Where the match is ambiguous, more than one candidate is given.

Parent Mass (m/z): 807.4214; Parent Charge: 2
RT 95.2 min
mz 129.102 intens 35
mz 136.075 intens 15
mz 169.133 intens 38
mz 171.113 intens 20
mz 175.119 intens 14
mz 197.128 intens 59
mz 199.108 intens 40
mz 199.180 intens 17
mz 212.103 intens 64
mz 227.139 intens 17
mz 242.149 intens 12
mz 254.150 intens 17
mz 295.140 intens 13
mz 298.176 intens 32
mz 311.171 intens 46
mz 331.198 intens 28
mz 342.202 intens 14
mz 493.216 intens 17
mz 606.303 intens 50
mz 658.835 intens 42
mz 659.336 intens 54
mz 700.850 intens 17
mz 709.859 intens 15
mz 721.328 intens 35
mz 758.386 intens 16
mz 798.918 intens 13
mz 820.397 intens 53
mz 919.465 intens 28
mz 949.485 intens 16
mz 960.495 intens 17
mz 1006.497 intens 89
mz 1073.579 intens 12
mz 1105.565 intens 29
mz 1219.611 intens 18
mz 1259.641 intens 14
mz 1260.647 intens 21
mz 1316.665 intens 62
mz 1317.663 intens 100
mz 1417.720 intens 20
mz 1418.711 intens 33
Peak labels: none made
Candidates, best first: unassigned
Neutral mass: 1612.828 Da

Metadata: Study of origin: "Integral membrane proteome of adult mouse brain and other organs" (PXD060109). The sample analysed here came from Mus musculus. Recorded for this sample: genotype: wild type; material: bladder; extract: integral membrane fraction (carbonate-extracted); time: adult. Proteins were proteolysed with trypsin.